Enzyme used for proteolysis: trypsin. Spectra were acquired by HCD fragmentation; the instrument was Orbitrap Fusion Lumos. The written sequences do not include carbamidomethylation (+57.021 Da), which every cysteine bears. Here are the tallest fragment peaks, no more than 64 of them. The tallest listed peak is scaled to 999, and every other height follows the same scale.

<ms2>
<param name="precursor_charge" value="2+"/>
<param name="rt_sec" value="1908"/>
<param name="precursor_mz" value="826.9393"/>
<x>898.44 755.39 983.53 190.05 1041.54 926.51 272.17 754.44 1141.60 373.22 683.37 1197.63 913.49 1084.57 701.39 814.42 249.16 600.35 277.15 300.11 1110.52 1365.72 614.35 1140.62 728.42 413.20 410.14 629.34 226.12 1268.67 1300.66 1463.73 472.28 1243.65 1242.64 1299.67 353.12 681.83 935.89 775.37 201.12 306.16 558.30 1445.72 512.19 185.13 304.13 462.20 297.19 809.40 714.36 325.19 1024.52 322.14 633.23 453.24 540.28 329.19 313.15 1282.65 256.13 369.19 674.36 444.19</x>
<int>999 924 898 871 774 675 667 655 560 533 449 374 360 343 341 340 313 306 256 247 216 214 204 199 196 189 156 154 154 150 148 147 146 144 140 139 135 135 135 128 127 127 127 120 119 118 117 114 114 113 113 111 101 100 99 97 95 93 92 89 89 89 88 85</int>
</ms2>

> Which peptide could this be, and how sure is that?
- SLSPAGVQVNAATGPQR, 0.98

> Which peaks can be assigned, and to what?
1041.54 [y10], 683.37 [y14 2+], 1197.63 [y12], 913.49 [y9], 814.42 [y8], 1365.72 [y14], 1140.62 [y11], 629.34 [y6], 226.12 [int PAG], 1268.67 [y13], 201.12 [b2], 558.30 [y5], 325.19 [int PAGV], 453.24 [int PAGVQ], 313.15 [int SPAG], 256.13 [int SPA], 674.36 [y14-H2O 2+]

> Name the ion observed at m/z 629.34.
m/z 629.34, ion y6, the last 6 residues (ATGPQR), charge 1+.

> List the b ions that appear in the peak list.
b2.

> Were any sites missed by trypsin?
Zero missed sites.